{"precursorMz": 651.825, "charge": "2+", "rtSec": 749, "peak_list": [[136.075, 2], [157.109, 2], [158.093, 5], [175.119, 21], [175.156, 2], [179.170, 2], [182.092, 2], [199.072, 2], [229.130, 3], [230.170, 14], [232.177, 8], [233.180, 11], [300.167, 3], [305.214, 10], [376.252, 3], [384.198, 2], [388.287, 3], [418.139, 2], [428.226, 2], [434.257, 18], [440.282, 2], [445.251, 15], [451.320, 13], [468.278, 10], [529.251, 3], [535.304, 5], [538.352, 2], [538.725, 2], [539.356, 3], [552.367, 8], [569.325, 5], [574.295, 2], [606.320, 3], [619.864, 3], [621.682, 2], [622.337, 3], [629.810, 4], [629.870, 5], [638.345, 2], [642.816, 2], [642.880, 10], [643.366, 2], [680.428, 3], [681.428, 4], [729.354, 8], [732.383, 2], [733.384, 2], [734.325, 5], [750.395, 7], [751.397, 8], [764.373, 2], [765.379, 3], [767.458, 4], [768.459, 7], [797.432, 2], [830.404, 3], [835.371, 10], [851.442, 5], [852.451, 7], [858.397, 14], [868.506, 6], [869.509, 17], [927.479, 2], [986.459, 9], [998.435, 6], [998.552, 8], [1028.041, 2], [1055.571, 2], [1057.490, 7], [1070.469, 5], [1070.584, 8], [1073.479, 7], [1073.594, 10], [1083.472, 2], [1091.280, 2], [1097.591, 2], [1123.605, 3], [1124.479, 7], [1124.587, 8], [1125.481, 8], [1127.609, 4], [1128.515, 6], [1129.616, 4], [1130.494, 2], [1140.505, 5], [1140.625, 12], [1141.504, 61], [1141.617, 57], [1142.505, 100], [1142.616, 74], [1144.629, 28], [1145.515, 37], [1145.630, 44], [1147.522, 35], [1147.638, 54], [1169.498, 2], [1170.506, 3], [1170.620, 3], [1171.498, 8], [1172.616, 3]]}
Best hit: [+304.2071]-YTC[+57.0215]EQAAR (probable, 90%)
PTMs: a TMTpro tag on the N-terminus and carbamidomethylation on C3 | Intensity explained: 14% | Bonds covered: 7 of 7 | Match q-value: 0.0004 | Neutral mass: 1301.635 Da
Peak labels:
  136.075 Y immonium
  157.109 y1-H2O
  158.093 y1-NH3
  175.119 y1
  229.130 y2-NH3
  300.167 y3-NH3
  305.214 tag ion
  428.226 y4-NH3
  440.282 a1
  445.251 y4
  468.278 b1
  569.325 b2
  574.295 y5
  642.816 precursor-H2O++
  729.354 b3
  734.325 y6
  830.404 a4
  835.371 y7
  858.397 b4
  986.459 b5
  1057.490 b6

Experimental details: Sample source (organism): Mus musculus. The sample: extract: streptavidin-enriched biotinylated proteins; fraction: fraction 2. The protease used was trypsin. The spectra were recorded with HCD fragmentation.